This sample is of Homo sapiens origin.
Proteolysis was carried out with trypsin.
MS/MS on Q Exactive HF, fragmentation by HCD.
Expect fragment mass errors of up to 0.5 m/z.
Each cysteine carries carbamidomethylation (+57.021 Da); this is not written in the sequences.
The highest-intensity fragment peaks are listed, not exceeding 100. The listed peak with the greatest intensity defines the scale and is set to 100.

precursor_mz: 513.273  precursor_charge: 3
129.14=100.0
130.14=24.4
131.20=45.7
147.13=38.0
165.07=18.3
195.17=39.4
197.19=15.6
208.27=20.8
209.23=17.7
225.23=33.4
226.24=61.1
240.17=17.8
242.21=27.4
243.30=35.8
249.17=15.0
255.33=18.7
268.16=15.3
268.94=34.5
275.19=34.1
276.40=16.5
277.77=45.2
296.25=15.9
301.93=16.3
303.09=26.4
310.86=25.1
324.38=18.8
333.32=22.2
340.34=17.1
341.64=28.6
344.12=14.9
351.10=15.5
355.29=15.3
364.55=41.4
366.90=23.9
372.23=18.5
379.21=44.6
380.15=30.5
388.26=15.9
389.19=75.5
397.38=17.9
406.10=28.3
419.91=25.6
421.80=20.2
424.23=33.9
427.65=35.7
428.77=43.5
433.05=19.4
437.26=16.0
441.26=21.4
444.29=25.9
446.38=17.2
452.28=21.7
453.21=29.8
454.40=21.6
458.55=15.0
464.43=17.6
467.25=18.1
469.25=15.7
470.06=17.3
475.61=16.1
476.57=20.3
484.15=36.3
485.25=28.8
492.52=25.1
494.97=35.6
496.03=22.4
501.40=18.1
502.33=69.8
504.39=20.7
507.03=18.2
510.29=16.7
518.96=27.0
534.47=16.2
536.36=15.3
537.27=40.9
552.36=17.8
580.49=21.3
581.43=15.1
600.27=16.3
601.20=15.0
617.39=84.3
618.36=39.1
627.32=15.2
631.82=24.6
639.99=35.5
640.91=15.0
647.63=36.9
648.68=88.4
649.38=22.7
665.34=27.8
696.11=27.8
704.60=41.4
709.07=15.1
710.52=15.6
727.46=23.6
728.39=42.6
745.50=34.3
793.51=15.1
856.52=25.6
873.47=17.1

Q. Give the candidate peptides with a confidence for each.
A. LQHGTQQQDLNKK (0.99)

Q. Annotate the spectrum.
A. 147.13 = y1, 275.19 = y2, 389.19 = y3, 195.17 = y3++, 502.33 = y4, 617.39 = y5, 745.50 = y6, 873.47 = y7, 437.26 = y7++, 501.40 = y8++, 580.49 = y10++, 648.68 = y11++, 242.21 = b2, 379.21 = b3, 537.27 = b5, 665.34 = b6, 333.32 = b6++, 397.38 = b7++, 518.96 = b9++, 129.14 = y1-H2O, 372.23 = y3-NH3, 618.36 = y5 M+1

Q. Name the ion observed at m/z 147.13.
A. The ion at m/z 147.13 is y1, corresponding to the last residue (K), charge 1+.

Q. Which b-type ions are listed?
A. b2, b3, b5, b6, b7 and b9.